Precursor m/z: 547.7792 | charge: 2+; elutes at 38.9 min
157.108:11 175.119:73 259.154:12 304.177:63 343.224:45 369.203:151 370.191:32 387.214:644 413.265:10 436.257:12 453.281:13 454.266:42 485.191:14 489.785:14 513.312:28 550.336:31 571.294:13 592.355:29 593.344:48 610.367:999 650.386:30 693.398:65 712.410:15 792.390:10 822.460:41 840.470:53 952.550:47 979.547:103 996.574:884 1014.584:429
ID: RFT(ph)PPIQR - near certain, 99%
Formula: C46H76N15O14P
Monoisotopic mass: 1093.5434 Da
Share of listed intensity explained: 52%
Bond coverage: 4 of 7
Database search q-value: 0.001
Observed mass: 1093.544 Da
Order not shown by the fragments: R1-F2, P5-Q7
Peak labels: {"175.12": "y1", "513.31": "y4", "610.37": "y5", "304.18": "b2", "485.19": "b3", "157.11": "y1-H2O", "593.34": "y5-NH3", "693.40": "y6-H3PO4", "840.47": "y7-H3PO4", "387.21": "b3-H3PO4", "822.46": "b7-H3PO4", "436.26": "internal PPIQ"}

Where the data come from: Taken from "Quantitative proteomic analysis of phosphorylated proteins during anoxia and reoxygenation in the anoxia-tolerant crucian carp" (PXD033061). Taxon: Carassius carassius. The study asks how protein phosphorylation in the brain and liver of the anoxia-tolerant crucian carp changes during anoxia and reoxygenation. Fish were kept 5 days in normoxia, 5 days in anoxia, or 5 days in anoxia followed by 1 day of reoxygenation, and phosphopeptides were quantified label-free. This deposit holds only brain runs. Experimental condition: material: brain; extract: phosphopeptides (TiO2 enrichment). Protease: trypsin. Analysis was carried out on Q Exactive.